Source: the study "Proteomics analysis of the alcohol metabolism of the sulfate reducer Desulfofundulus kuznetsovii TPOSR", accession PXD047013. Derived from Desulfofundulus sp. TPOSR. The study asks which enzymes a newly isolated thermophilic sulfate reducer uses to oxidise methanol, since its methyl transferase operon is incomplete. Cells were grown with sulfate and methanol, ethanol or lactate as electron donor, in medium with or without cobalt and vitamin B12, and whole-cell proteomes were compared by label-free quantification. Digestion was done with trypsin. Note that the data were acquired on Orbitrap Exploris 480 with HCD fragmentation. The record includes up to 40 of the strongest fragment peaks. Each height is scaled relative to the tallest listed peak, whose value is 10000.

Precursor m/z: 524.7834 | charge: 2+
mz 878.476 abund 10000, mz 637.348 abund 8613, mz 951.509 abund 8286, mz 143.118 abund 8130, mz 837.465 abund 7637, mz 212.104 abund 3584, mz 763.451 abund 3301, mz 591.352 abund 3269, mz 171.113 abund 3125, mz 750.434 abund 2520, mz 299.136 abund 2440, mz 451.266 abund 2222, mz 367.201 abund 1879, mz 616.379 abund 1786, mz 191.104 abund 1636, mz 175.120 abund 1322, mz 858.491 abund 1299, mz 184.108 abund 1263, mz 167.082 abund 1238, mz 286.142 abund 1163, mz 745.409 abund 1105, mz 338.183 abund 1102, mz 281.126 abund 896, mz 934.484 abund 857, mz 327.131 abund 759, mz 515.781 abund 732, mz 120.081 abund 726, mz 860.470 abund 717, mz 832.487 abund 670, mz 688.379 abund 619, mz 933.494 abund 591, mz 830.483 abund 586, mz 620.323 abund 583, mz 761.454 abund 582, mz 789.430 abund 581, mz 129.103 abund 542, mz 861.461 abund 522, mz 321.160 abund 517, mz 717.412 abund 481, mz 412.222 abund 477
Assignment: PNSIWLYR
Probability: 0.99
Could also be: nothing close
Modified residues: none | Formula: C50H73N13O12 | Calculated monoisotopic mass: 1047.5502 Da | Share of listed intensity explained: 49% | Measured neutral mass: 1047.552 Da
Fragment matches:
mz 878.476 abund 10000 unassigned, mz 637.348 abund 8613 y4, mz 951.509 abund 8286 y7, mz 143.118 abund 8130 unassigned, mz 837.465 abund 7637 y6, mz 212.104 abund 3584 b2, mz 763.451 abund 3301 unassigned, mz 591.352 abund 3269 unassigned, mz 171.113 abund 3125 unassigned, mz 750.434 abund 2520 y5, mz 299.136 abund 2440 b3, mz 451.266 abund 2222 y3, mz 367.201 abund 1879 unassigned, mz 616.379 abund 1786 unassigned, mz 191.104 abund 1636 unassigned, mz 175.120 abund 1322 y1, mz 858.491 abund 1299 unassigned, mz 184.108 abund 1263 a2, mz 167.082 abund 1238 unassigned, mz 286.142 abund 1163 unassigned, mz 745.409 abund 1105 unassigned, mz 338.183 abund 1102 y2, mz 281.126 abund 896 b3-H2O, mz 934.484 abund 857 y7-NH3, mz 327.131 abund 759 unassigned, mz 515.781 abund 732 p-H2O^2, mz 120.081 abund 726 unassigned, mz 860.470 abund 717 unassigned, mz 832.487 abund 670 unassigned, mz 688.379 abund 619 unassigned, mz 933.494 abund 591 y7-H2O, mz 830.483 abund 586 unassigned, mz 620.323 abund 583 y4-NH3, mz 761.454 abund 582 unassigned, mz 789.430 abund 581 unassigned, mz 129.103 abund 542 unassigned, mz 861.461 abund 522 unassigned, mz 321.160 abund 517 y2-NH3, mz 717.412 abund 481 unassigned, mz 412.222 abund 477 b4